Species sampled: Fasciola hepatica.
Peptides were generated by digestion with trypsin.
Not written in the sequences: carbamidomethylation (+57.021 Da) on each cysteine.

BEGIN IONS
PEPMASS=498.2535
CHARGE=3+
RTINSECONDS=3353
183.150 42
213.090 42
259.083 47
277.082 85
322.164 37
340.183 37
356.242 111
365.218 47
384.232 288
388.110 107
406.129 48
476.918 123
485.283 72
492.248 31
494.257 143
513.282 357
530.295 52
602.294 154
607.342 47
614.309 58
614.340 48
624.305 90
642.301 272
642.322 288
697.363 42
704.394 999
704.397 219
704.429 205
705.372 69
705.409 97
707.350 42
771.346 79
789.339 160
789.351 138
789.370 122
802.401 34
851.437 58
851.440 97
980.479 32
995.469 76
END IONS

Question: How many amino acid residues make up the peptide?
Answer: Peptide length = 13 residues.

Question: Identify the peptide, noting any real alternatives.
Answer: RGGIEEM(+15.99)PIEFAK (very high, 99%)

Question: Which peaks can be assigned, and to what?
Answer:
y(3)	365.218
y(4)	494.257
y(5)	607.342
y(6)	704.397
y(7)	851.437
y(8)	980.479
b(4)	384.232
b(5)	513.282
b(6)	642.322
b(7)	789.351
b(6)-H2O	624.305
b(7)-H2O	771.346
a(4)	356.242
a(5)	485.283
precursor-CH4SO³⁺	476.918
precursor-H2O³⁺	492.248
int(EEM(+15.99))	406.129